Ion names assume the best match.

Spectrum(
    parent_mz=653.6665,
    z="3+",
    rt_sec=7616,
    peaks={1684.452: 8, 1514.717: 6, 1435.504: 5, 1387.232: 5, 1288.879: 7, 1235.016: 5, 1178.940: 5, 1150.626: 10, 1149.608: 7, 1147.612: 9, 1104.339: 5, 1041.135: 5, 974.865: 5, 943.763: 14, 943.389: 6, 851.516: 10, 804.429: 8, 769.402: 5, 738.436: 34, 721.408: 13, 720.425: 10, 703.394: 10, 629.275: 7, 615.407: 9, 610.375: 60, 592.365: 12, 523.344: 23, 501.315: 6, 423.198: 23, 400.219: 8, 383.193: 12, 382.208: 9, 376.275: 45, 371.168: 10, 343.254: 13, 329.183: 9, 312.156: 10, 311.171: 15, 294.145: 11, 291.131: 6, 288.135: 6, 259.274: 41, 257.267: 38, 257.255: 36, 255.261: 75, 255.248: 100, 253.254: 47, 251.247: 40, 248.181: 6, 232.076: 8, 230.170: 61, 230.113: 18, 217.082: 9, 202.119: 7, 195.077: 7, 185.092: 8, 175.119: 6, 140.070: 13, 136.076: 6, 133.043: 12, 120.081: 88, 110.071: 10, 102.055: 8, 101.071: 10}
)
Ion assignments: a_1 at 101.071 | Imm-E at 102.055 | Imm-F at 120.081 | Imm-C(cam) at 133.043 | a_2 at 202.119 | b_2 at 230.113 | tag ion at 230.170 | b_3-18 at 311.171 | b_3-17 at 312.156 | b_3 at 329.183 | y_1 at 376.275 | b_4-18 at 382.208 | b_4-17 at 383.193 | b_4 at 400.219 | y_2 at 523.344 | y_3-18 at 592.365 | y_3 at 610.375 | b_6-18 at 629.275 | y_4-18 at 720.425 | y_4-17 at 721.408 | y_4 at 738.436 | y_5 at 851.516 | b_9-18 at 943.389
Candidate: QTVAC(cam)SEGQFLQSFK(tmt)
Confidence: near certain
Molecular formula: C83[13C]4H136N21[15N]O27S; Theoretical neutral mass: 1957.9771 Da; Share of listed intensity explained: 43%; Backbone bonds with an ion: 8 of 14; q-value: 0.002; Order not fixed by the main ion series: Q1-T2, C5-F10

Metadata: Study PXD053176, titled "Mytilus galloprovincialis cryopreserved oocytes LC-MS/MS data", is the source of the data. This sample is of Mytilus galloprovincialis origin. The sample: material: oocytes; multiplexed conditions: seawater control, DMSO 1.5 M, ethylene glycol 1.5 M, each cryoprotectant with flash freezing or monitored slow freezing; fraction: 5. Peptides were produced with trypsin as the protease. Recorded on LTQ Orbitrap Elite.